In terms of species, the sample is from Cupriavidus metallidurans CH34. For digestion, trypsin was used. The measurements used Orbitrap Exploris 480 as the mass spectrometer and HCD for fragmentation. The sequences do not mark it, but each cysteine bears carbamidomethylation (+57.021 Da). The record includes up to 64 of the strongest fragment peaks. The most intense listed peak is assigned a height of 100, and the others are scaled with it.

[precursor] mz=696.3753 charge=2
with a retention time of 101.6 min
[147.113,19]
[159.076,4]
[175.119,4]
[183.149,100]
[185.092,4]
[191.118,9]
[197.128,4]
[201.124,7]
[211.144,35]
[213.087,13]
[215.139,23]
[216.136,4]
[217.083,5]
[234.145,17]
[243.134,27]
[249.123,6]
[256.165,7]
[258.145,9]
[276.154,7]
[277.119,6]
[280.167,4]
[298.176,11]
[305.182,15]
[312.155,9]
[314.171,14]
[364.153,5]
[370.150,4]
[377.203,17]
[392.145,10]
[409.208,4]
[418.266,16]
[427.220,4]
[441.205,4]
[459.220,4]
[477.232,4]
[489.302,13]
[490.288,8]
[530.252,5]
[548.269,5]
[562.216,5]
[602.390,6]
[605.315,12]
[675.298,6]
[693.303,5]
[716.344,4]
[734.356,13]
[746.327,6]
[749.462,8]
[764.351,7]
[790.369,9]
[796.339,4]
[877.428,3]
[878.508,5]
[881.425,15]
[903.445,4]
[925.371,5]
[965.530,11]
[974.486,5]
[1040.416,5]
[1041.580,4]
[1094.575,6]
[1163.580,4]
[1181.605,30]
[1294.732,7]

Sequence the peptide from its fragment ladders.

The 2+ precursor at m/z 696.3753 corresponds to a neutral mass of 1390.736 Da.

Stepping through the y ions from the C-terminus, beginning from water plus a proton (19.018):
y1 147.113: +128.095 = K
y2 234.145: +87.032 = S
y3 305.182: +71.037 = A
y4 418.266: +113.084 = L/I
y5 489.302: +71.036 = A
y6 602.390: +113.088 = L/I
y7 749.462: +147.072 = F
y9 965.530: +216.068 = possibly D + T, or E + S
y10 1094.575: +129.045 = E
y11 1181.605: +87.030 = S
Final y -> MH+: 210.14 = possibly L/I + P

b series, read from the N-terminus, starting from a proton (1.007):
b2 211.144: +210.137 = possibly L/I + P
b3 298.176: +87.032 = S
b4 427.220: +129.044 = E
b 790.369: +363.149 = an unread stretch
b 903.445: +113.076 = L/I
b 974.486: +71.041 = A

Reading, N- to C-terminus: [210.137]SE[216.068]FLALASK (unresolved stretches are given as masses). L is written for L/I.

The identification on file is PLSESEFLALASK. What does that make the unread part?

The gap of 210.137 is PL, calculated 210.137.
The gap of 216.068 is SE, calculated 216.075.
Total: 1390.734 Da calculated, 1390.736 Da from the precursor.

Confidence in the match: almost certain
Peak identities:
- 147.113: y1+
- 159.076: internal-AS
- 183.149: a2+
- 201.124: internal-LS
- 211.144: b2+
- 216.136: y2-H2O+
- 217.083: internal-SE
- 234.145: y2+
- 249.123: internal-EF-CO
- 256.165: internal-ALA
- 277.119: internal-EF
- 280.167: b3-H2O+
- 298.176: b3+
- 305.182: y3+
- 364.153: internal-SEF
- 409.208: b4-H2O+
- 418.266: y4+
- 427.220: b4+
- 477.232: internal-SEFL
- 489.302: y5+
- 602.390: y6+
- 749.462: y7+
- 790.369: b7+
- 903.445: b8+
- 965.530: y9+
- 974.486: b9+
- 1094.575: y10+
- 1181.605: y11+